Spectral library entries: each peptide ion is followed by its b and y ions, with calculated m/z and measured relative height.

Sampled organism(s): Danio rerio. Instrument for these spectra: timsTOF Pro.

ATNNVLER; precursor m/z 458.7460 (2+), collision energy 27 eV
417.246 | 100 <y(3)>
630.357 | 58 <y(5)>
516.314 | 40 <y(4)>
744.400 | 35 <y(6)>
304.162 | 21 <y(2)>
613.330 | 17 <b(6)>
401.178 | 14 <b(4)>
500.246 | 12 <b(5)>
287.135 | 10 <b(3)>
845.448 | 9 <y(7)>

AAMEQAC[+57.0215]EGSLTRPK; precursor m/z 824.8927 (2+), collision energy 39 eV
758.452 | 100 <y(7)>
948.355 | 89 <b(9)>
887.495 | 81 <y(8)>
531.223 | 77 <b(5)>
602.260 | 76 <b(6)>
891.333 | 76 <b(8)>
614.398 | 69 <y(5)>
501.314 | 66 <y(4)>
701.430 | 66 <y(6)>
400.267 | 60 <y(3)>
403.165 | 60 <b(4)>
1375.663 | 56 <y(12)>
244.166 | 53 <y(2)>
1047.525 | 49 <y(9)>
1118.562 | 43 <y(10)>
1035.387 | 41 <b(10)>
762.291 | 36 <b(7)>
274.122 | 23 <b(3)>
1246.621 | 19 <y(11)>
1405.620 | 17 <b(13)>

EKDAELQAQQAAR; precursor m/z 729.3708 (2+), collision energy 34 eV
772.406 | 100 <y(7)>
814.394 | 72 <b(7)>
373.172 | 68 <b(3)>
1014.533 | 57 <y(9)>
573.310 | 55 <y(5)>
445.252 | 53 <y(4)>
644.347 | 45 <y(6)>
686.336 | 42 <b(6)>
444.209 | 36 <b(4)>
885.490 | 36 <y(8)>
1013.490 | 23 <b(9)>
885.431 | 19 <b(8)>

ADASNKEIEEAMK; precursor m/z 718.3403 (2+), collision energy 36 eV
720.360 | 100 <y(6)>
349.190 | 77 <y(3)>
607.276 | 71 <y(5)>
849.402 | 70 <y(7)>
1178.572 | 68 <y(10)>
278.153 | 66 <y(2)>
716.321 | 63 <b(7)>
478.233 | 59 <y(4)>
587.278 | 43 <b(6)>
1087.490 | 42 <b(10)>
977.497 | 34 <y(8)>
1158.527 | 34 <b(11)>
1091.540 | 31 <y(9)>
258.108 | 22 <b(3)>
459.183 | 21 <b(5)>
829.405 | 18 <b(8)>
345.140 | 11 <b(4)>
1289.568 | 11 <b(12)>
958.448 | 10 <b(9)>

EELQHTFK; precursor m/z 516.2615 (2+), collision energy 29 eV
773.430 | 100 <y(6)>
532.288 | 90 <y(4)>
294.181 | 88 <y(2)>
500.235 | 81 <b(4)>
902.473 | 75 <y(7)>
660.346 | 69 <y(5)>
637.294 | 44 <b(5)>
885.410 | 40 <b(7)>
395.229 | 19 <y(3)>

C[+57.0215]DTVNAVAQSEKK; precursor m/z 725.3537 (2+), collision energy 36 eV
377.113 | 100 <b(3)>
276.065 | 69 <b(2)>
476.181 | 52 <b(4)>
619.341 | 45 <y(5)>
661.261 | 45 <b(6)>
590.224 | 38 <b(5)>
690.378 | 37 <y(6)>
275.208 | 35 <y(2)>
491.282 | 35 <y(4)>
789.446 | 33 <y(7)>
974.527 | 28 <y(9)>
404.250 | 24 <y(3)>
1073.595 | 24 <y(10)>
860.484 | 22 <y(8)>
760.329 | 16 <b(7)>
831.367 | 12 <b(8)>
1174.643 | 6 <y(11)>

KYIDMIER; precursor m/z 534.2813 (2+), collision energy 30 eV
651.317 | 100 <b(5)>
939.460 | 87 <y(7)>
304.162 | 80 <y(2)>
292.166 | 68 <b(2)>
776.397 | 67 <y(6)>
417.246 | 63 <y(3)>
405.250 | 53 <b(3)>
893.444 | 42 <b(7)>
548.286 | 40 <y(4)>
663.313 | 35 <y(5)>
520.277 | 33 <b(4)>

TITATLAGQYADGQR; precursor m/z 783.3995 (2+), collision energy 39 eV
894.406 | 100 <y(8)>
965.444 | 100 <y(9)>
360.199 | 76 <y(3)>
546.263 | 70 <y(5)>
475.226 | 66 <y(4)>
709.326 | 62 <y(6)>
316.187 | 49 <b(3)>
857.473 | 44 <b(9)>
1179.575 | 42 <y(11)>
1078.528 | 41 <y(10)>
601.356 | 35 <b(6)>
387.224 | 28 <b(4)>
837.385 | 15 <y(7)>
488.271 | 14 <b(5)>
672.393 | 13 <b(7)>
1250.612 | 11 <y(12)>
1351.660 | 11 <y(13)>

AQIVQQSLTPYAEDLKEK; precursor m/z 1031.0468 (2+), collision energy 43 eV
755.405 | 100 <b(7)>
969.536 | 90 <b(9)>
540.314 | 86 <b(5)>
761.404 | 84 <y(6)>
313.187 | 82 <b(3)>
404.250 | 82 <y(3)>
1193.605 | 70 <y(10)>
412.255 | 54 <b(4)>
517.334 | 46 <y(4)>
1649.838 | 20 <y(14)>